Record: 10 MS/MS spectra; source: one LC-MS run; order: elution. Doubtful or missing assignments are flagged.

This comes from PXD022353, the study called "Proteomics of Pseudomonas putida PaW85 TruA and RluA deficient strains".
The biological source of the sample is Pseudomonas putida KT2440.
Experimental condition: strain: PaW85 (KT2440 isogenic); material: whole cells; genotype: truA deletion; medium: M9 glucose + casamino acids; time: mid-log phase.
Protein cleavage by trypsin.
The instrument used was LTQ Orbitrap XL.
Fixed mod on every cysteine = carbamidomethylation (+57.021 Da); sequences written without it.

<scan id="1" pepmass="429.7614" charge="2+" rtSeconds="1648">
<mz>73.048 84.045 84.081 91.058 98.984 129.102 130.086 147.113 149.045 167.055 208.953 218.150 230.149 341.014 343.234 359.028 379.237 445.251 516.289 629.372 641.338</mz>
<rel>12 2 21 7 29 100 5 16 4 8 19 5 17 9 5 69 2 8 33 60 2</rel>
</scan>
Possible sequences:
#1 TKLAAQAR 0.85
Chemical formula: C36H67N13O11 | Matched intensity: 34% | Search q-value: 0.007 | From protein: Soluble lytic transglycosylase (PP_2130, Q88L07) | Protein positions: 200-207 | Observed mass: 857.508 Da
Peaks accounted for: 84.045 Imm-Q-NH3 | 84.081 Imm-K-NH3 | 230.149 b2 | 343.234 b3 | 379.237 y7++ | 445.251 y4 | 516.289 y5 | 629.372 y6

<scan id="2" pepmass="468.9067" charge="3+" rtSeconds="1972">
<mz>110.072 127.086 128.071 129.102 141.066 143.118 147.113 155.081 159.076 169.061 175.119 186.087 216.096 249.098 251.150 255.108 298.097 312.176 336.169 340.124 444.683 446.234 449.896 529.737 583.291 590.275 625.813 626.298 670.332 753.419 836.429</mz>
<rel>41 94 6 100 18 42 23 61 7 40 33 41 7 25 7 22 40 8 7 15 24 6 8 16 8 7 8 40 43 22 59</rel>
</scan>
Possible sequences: no confident match
Observed mass: 1403.698 Da

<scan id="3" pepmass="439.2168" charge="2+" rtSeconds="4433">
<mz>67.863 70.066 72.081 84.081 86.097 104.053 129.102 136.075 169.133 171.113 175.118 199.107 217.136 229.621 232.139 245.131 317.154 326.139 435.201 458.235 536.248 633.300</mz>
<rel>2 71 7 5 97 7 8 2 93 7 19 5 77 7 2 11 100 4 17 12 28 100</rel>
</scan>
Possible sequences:
#1 LMPTMER 0.70
Observed mass: 876.419 Da
Peaks accounted for: 70.066 Imm-P | 86.097 Imm-L/I | 104.053 Imm-M | 171.113 internal PT-CO | 175.118 y1 | 199.107 internal PT | 217.136 a2 | 245.131 b2 | 317.154 y5++ | 435.201 y3 | 536.248 y4 | 633.300 y5

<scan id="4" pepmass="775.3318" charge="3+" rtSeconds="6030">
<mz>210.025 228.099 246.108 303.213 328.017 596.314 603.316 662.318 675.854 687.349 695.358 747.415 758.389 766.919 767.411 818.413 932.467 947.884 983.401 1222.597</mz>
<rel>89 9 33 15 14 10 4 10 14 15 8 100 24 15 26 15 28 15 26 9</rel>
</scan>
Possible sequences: not identified
Observed mass: 2322.974 Da

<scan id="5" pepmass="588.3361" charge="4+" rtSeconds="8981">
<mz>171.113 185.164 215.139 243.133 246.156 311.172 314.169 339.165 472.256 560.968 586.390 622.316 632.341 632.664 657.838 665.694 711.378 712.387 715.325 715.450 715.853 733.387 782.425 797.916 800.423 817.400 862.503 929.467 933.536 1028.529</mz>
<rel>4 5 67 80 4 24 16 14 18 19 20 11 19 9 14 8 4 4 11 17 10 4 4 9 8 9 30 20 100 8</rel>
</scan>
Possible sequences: unknown
Observed mass: 2349.315 Da

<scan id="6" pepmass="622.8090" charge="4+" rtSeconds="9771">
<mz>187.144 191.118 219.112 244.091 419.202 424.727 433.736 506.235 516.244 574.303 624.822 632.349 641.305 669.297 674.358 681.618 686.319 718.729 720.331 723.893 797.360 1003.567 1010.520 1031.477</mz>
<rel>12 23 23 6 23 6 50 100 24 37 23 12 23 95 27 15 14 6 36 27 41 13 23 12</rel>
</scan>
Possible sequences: unidentified
Observed mass: 2487.207 Da

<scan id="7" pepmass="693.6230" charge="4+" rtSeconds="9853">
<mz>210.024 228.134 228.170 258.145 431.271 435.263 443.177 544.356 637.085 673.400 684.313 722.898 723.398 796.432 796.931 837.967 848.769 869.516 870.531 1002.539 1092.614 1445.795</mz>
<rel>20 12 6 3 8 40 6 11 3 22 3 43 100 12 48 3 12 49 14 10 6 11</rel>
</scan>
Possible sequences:
#1 VKPSEEVAAWGSFKADSIPVEIAGKR 0.60
Observed mass: 2770.463 Da
Peaks accounted for: 228.170 b2 | 431.271 y4 | 435.263 y8++ | 443.177 internal PSEE | 544.356 y5 | 673.400 y6 | 837.967 y16++ | 848.769 y24+++ | 869.516 y8

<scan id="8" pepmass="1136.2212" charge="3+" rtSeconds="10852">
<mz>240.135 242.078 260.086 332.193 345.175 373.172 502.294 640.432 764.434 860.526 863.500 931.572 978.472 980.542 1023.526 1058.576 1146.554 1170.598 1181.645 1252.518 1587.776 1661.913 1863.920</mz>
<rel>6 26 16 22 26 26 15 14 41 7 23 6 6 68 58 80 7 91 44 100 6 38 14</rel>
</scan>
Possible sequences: no confident match
Observed mass: 3405.642 Da

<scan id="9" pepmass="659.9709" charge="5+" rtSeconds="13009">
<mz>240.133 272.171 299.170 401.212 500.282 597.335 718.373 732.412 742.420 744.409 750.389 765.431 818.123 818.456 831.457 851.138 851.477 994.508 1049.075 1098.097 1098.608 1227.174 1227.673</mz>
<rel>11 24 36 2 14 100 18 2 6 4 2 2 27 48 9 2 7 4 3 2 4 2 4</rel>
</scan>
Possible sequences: unidentified
Observed mass: 3294.818 Da

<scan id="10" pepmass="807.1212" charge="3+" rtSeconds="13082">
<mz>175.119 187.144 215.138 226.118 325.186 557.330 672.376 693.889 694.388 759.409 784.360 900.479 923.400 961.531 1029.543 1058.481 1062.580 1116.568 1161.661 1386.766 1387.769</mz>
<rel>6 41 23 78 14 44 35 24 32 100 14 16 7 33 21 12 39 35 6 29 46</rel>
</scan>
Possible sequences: not identified
Observed mass: 2418.342 Da